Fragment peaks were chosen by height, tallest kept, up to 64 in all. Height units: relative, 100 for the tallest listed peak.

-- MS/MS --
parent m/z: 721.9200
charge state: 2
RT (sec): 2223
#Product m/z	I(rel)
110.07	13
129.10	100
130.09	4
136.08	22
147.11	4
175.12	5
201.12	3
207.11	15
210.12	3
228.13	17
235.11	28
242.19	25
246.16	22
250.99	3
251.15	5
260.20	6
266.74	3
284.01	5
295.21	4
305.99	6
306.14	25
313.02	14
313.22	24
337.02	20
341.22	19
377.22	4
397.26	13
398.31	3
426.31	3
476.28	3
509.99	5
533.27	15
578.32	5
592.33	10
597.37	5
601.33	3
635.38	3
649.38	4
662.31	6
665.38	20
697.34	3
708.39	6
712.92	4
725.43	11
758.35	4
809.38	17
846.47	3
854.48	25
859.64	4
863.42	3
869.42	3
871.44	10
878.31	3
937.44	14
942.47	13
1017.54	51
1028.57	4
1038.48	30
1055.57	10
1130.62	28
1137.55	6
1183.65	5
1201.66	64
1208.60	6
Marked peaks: {"147.11": "y1", "260.20": "y2", "397.26": "y3", "597.37": "y5", "725.43": "y6", "854.48": "y7", "1017.54": "y8", "1130.62": "y9", "1201.66": "y10", "601.33": "y10²⁺", "665.38": "y11²⁺", "242.19": "b2", "313.22": "b3", "426.31": "b4", "846.47": "b7", "1183.65": "b10", "592.33": "b10²⁺", "129.10": "y1-H2O", "130.09": "y1-NH3", "295.21": "b3-H2O", "1028.57": "b9-H2O", "398.31": "a4", "712.92": "p-H2O²⁺", "201.12": "internal-SL", "251.15": "internal-LH", "110.07": "immonium H", "136.08": "immonium Y"}
Assignment: LKALYEQSLHIK [99%]
Calculated mass: 1441.8293 Da; Matched intensity: 56%; Backbone bonds with an ion: 10 of 11; From protein: COP9 signalosome complex subunit 2 (COPS2, P61201); Protein's organism: Homo sapiens; Residues the ladder does not order: S8-L9

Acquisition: organism=Homo sapiens. Proteins were cut into peptides with trypsin. Fragmentation mode: HCD.